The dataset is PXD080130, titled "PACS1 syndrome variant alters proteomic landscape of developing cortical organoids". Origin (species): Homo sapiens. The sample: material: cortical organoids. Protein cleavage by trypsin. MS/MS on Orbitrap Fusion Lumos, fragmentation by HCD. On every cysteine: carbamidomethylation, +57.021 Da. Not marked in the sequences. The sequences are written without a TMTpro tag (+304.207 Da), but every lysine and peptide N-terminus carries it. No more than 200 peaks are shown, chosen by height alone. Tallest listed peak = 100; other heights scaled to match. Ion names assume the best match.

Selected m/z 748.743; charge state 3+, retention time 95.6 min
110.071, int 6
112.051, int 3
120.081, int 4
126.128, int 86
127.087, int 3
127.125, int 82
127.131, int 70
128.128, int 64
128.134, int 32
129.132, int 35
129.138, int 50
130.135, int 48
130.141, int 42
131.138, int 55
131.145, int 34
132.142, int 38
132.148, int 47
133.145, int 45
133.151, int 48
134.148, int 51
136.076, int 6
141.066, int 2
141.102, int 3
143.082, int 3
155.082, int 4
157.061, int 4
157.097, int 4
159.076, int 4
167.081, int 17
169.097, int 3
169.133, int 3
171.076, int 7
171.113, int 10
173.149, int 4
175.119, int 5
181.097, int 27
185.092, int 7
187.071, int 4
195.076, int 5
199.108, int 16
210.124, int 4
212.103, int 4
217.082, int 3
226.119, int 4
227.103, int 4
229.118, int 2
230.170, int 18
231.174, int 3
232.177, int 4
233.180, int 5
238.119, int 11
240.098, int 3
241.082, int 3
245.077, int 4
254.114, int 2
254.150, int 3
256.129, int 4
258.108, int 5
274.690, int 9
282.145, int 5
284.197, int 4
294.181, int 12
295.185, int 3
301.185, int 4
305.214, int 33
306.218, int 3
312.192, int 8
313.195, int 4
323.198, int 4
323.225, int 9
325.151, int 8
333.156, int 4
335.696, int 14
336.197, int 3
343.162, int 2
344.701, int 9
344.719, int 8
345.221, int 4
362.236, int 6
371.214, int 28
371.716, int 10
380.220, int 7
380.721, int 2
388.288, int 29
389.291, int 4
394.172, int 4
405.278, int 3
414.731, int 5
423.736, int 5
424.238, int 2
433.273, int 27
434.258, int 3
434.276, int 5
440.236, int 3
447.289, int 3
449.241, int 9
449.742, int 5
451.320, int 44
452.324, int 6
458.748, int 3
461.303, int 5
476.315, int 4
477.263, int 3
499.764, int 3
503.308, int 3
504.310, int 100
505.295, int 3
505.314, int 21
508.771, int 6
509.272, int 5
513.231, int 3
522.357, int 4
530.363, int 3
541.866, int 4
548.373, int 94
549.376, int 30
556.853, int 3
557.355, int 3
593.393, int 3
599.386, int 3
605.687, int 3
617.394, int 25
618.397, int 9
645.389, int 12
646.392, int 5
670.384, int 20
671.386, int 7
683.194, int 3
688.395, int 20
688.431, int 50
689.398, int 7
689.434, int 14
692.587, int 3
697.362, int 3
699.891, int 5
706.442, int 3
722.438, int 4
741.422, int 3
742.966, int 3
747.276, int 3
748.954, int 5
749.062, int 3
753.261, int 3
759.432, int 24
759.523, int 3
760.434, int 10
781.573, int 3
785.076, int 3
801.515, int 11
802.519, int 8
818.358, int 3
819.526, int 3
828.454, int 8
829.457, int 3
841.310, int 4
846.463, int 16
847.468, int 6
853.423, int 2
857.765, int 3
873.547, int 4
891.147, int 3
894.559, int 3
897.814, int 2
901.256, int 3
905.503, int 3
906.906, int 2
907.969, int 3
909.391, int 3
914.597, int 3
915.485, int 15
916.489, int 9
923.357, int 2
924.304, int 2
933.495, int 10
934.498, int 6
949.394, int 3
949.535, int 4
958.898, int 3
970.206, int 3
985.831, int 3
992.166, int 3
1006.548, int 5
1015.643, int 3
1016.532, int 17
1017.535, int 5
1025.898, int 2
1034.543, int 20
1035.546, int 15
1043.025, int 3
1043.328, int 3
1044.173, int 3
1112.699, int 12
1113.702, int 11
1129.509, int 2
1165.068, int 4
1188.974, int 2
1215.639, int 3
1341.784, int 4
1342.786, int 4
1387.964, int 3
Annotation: 451.32 y1, 548.37 y2, 274.69 y2²⁺, 362.24 b1, 433.27 b2, 504.31 b3, 688.40 b5, 759.43 b6, 846.46 b7, 933.50 b8, 1034.54 b9, 530.36 y2-H2O, 617.39 y3-H3PO4, 697.36 y3-H2O, 688.43 y4-H3PO4, 344.72 y4-H3PO4²⁺, 801.52 y5-H3PO4, 914.60 y6-H3PO4, 1015.64 y7-H3PO4, 1112.70 y8-H3PO4, 556.85 y8-H3PO4²⁺, 670.38 b5-H2O, 741.42 b6-H2O, 828.45 b7-H2O, 915.49 b8-H2O, 1016.53 b9-H2O, 405.28 a2, 476.32 a3, 905.50 a8, 1006.55 a9, 141.07 SA-H2O internal, 141.10 AP-CO internal, 143.08 AA internal, 157.10 PS-CO internal, 159.08 SA internal, 167.08 PS-H2O internal, 169.10 AP internal, 171.11 TP-CO internal, 181.10 TP-H2O internal, 185.09 PS internal, 199.11 TP internal, 238.12 APS-H2O internal, 256.13 APS internal, 294.18 PTI-H2O internal, 312.19 PTI internal, 343.16 PSAS internal, 305.21 cleaved tag, 126.13 tag reporter, 127.13 tag reporter, 127.13 tag reporter, 128.13 tag reporter, 128.13 tag reporter, 129.13 tag reporter, 129.14 tag reporter, 130.14 tag reporter, 130.14 tag reporter, 131.14 tag reporter, 131.15 tag reporter, 132.14 tag reporter, 132.15 tag reporter, 133.15 tag reporter, 133.15 tag reporter, 134.15 tag reporter, 295.19 PTI-H2O internal+i, 306.22 cleaved tag+i, 313.20 PTI internal+i, 345.22 y4-H3PO4²⁺+i, 434.28 b2+i, 452.32 y1+i, 505.31 b3+i, 549.38 y2+i, 557.36 y8-H3PO4²⁺+i, 618.40 y3-H3PO4+i, 671.39 b5-H2O+i, 689.40 b5+i, 689.43 y4-H3PO4+i, 760.43 b6+i, 802.52 y5-H3PO4+i, 829.46 b7-H2O+i, 847.47 b7+i, 916.49 b8-H2O+i, 934.50 b8+i, 1017.54 b9-H2O+i, 1035.55 b9+i, 1113.70 y8-H3PO4+i
Proposed sequence: GAAPSASSTPTIIAS(ph)PK (confidence 0.99)
Monoisotopic mass: 2243.2060 Da | Explained intensity: 77% | Source protein: Gamma-aminobutyric acid receptor subunit alpha-3 (GABRA3, P34903) | Residues: 419-435 | Taxon: Homo sapiens | Measured neutral mass: 2243.207 Da | Order taken from the database: P4-S5, P10-S15